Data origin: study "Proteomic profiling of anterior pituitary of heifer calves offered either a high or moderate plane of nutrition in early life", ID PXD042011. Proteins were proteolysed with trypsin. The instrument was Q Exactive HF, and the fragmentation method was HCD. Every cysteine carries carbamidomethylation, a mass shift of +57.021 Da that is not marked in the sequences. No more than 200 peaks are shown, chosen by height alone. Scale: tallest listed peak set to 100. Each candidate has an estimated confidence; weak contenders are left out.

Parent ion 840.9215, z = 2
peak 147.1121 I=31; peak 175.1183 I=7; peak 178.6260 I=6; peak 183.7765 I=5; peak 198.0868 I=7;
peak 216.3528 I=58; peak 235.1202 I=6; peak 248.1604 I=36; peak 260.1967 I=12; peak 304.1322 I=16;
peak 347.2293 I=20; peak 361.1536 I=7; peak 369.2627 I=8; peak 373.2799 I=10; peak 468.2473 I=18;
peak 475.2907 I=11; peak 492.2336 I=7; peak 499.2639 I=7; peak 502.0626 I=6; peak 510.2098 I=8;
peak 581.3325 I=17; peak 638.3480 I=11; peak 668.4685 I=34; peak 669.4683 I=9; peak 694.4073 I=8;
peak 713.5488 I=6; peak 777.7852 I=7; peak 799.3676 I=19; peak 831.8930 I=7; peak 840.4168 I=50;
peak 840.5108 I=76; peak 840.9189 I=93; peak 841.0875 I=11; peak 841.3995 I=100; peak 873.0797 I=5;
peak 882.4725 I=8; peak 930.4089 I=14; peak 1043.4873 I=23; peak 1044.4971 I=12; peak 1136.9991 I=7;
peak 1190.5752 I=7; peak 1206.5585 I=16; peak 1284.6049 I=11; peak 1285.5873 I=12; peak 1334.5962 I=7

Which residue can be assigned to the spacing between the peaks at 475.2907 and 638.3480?
The gap equals 163.0573 and corresponds to tyrosine (Y), which has a residue mass of 163.0633.

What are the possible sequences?
RNVEGQDMLYQSLK
Confidence in the match: 99%
Competing matches: none in contention

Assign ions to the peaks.
147.1121 is y1; 260.1967 is y2; 347.2293 is y3; 475.2907 is y4; 638.3480 is y5; 882.4725 is y7; 499.2639 is b4; 799.3676 is b7; 930.4089 is b8; 1043.4873 is b9; 1206.5585 is b10; 1334.5962 is b11; 840.9189 is p++; 1044.4971 is b9 13C

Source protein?
AP-1 complex subunit beta-1 (AP2B1, Q08DS7), residues 893 to 906; the same sequence is also encoded elsewhere (other genes: 1).

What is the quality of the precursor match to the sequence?
Computed m/z 840.9223, giving -1.0 ppm error.

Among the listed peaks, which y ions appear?
y1, y2, y3, y4, y5 and y7.

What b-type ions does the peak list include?
b4, b7, b8, b9, b10 and b11.